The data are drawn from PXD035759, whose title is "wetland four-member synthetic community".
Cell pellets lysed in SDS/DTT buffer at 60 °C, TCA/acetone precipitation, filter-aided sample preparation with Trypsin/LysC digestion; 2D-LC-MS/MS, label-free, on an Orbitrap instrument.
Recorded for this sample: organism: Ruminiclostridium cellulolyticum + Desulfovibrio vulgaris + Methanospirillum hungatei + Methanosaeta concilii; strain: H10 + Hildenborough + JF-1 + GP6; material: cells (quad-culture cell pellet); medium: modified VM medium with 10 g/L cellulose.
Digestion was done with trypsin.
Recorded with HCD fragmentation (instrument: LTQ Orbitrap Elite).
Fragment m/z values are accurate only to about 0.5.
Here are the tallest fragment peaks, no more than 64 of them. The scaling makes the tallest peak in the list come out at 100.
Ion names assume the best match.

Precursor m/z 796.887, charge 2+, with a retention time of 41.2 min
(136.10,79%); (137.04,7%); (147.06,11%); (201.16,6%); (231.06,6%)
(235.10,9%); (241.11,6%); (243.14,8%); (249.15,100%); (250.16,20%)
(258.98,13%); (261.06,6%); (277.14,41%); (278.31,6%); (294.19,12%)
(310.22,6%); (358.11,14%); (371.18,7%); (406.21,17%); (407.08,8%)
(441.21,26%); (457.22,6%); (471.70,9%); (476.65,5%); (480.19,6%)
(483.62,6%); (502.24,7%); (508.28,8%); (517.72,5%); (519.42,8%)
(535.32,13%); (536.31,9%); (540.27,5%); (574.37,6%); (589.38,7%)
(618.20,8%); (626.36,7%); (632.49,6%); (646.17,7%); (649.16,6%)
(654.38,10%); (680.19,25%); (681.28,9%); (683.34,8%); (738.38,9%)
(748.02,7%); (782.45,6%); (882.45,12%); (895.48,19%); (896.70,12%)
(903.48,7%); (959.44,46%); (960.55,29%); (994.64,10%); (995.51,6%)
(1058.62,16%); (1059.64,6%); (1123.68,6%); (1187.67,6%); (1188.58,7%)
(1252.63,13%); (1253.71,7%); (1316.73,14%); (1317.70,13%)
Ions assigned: {"y1 +K": 147.06, "y2 +F": 294.19, "y3 +F": 441.21, "y4 +V": 540.27, "y5 +N": 654.38, "y8 +GTM(ox)": 959.44, "y8++": 480.19, "y9 +V": 1058.62, "y10 +E": 1187.67, "y11 +E": 1316.73, "b2 +YI": 277.14, "b3 +E": 406.21, "b4 +E": 535.32, "a2": 249.15, "y8 isotope": 960.55, "y9 isotope": 1059.64, "y11 isotope": 1317.70}
Best match: YIEEVGTM(ox)NVFFK
Certainty: very strong
Mods: oxidation on M8
Elemental formula: C74H109N15O22S
Calculated monoisotopic mass: 1591.7592 Da
Explained intensity: 44%
Backbone bonds with an ion: 9 of 12
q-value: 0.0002
Source protein: Branched-chain-amino-acid aminotransferase (Ccel_1877, B8I382)
Position in protein: 229-241
Organism: Ruminiclostridium cellulolyticum